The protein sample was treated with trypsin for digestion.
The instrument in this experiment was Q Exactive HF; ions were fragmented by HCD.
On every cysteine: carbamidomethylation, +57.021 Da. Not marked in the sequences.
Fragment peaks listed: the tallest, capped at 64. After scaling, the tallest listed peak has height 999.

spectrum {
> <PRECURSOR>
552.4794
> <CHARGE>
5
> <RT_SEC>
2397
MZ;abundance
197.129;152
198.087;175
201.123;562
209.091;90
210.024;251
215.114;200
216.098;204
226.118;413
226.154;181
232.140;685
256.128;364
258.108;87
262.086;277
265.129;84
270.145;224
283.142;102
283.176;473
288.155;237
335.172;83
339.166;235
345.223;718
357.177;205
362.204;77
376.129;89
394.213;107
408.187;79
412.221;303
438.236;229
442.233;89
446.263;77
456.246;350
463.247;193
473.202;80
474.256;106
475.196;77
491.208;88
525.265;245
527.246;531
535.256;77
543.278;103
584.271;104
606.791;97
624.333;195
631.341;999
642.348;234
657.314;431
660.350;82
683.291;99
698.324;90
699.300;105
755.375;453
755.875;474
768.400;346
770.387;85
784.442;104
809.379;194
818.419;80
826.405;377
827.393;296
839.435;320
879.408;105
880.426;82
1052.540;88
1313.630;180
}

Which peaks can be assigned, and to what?
362.204: y3+; 463.247: y4+; 631.341: y6+; 768.400: y7+; 839.435: y8+; 1052.540: y10+; 606.791: y11++; 1313.630: y12+; 657.314: y12++; 755.375: y14++; 201.123: b2+; 288.155: b3+; 474.256: b5+; 660.350: b7+; 698.324: y13-NH3++; 270.145: b3-H2O+; 357.177: b4-H2O+; 456.246: b5-H2O+; 642.348: b7-H2O+; 446.263: a5+; 376.129: TCN internal; 412.221: SQPV internal; 475.196: VTCN internal; 755.875: y14++ iso1

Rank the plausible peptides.
SLSSVVSVTSSSQPVTCNVAHPATNTK, probability 99%